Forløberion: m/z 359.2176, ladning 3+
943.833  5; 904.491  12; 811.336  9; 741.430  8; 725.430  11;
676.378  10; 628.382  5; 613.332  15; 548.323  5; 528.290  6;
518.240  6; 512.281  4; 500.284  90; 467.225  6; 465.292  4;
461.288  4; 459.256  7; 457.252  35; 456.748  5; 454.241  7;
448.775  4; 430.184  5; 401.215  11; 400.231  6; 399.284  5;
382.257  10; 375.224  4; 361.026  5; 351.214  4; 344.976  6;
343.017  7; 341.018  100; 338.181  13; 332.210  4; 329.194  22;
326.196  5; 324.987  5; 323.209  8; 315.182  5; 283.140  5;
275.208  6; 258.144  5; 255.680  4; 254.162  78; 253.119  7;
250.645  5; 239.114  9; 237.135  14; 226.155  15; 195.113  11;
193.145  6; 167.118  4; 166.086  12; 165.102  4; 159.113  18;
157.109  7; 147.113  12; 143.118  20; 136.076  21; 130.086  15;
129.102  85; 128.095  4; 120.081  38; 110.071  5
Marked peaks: {"b2-NH3": 237.14, "y4++": 250.65, "b2": 254.16, "internal PPK": 323.21, "b3": 351.21, "internal KPR": 382.26, "y4": 500.28, "y5": 628.38, "y6": 725.43}
Best candidate: RPPPKPREV - very strong
Mods: none
Share of listed intensity explained: 25%
Bonds covered: 4 of 8
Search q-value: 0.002
Observed mass: 1074.631 Da
Probably co-isolated: AVYKTHVEK/3 at m/z 358.87, with y1 147.11, y3 375.22, y4 512.28, y5 613.33, y6 741.43, y7 904.49

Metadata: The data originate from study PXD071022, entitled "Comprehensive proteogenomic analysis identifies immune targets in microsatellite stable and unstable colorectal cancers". Biological source: Homo sapiens. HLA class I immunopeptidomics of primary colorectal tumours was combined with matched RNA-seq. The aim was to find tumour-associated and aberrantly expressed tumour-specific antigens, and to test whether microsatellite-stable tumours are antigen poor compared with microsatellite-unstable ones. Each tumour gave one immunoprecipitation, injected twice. Sample conditions: material: primary tumor tissue (colon); clinical group: gastrointestinal stromal tumor; extract: HLA class I peptides (W6/32 immunoprecipitation). These are peptides measured without any protease digest. The peptides were measured on Orbitrap Ascend.